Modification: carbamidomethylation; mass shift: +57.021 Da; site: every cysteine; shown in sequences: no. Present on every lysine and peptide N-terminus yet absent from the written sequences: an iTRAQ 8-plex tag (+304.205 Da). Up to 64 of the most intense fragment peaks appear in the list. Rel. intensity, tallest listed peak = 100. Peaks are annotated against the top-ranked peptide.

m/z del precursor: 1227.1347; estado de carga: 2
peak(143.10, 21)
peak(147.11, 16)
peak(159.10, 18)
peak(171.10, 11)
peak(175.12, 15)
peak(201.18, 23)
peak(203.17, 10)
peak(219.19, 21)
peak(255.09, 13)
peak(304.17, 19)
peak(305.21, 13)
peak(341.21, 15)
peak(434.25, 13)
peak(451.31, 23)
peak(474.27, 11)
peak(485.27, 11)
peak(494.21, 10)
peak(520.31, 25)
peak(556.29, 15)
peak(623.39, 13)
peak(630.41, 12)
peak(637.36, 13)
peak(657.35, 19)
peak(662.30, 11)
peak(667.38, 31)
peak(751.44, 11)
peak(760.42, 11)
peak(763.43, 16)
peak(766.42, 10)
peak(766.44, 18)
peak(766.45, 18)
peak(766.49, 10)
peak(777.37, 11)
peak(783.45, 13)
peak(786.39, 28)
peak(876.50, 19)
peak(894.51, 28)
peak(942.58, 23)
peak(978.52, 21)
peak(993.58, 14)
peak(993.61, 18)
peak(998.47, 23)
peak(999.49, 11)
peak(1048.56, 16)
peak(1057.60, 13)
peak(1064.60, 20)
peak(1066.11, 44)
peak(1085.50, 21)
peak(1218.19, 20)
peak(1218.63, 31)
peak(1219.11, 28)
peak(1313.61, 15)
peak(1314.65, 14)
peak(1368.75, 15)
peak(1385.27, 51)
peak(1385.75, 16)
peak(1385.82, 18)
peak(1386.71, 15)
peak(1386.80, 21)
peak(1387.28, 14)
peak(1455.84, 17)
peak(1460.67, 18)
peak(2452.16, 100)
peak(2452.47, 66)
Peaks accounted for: {"y1": 175.12, "y4": 556.29, "y5": 657.35, "y6": 786.39, "y8": 998.47, "y9": 1085.50, "y11": 1313.61, "y12": 1460.67, "b2": 520.31, "b3": 667.38, "b4": 766.44, "b5": 894.51, "b6": 993.58, "b9": 1368.75, "b5-H2O": 876.50, "whole tag": 305.21}
Putative IDs:
1. SQFVQVFNNSPDETAYFR - 0.99
Formula: C104[13C]7H161N28[15N]O34
Precursor error: +23.7 ppm
Intensity explained: 25%
Bond coverage: 12 of 17
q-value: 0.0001

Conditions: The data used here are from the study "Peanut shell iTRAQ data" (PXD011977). Organism of origin: Arachis hypogaea. The sample: run type: fraction series; material: shell; extract: high-pH reversed-phase peptide fraction; itraq channels: mixed treatment conditions. The protease here was trypsin. Instrument of acquisition: TripleTOF 5600.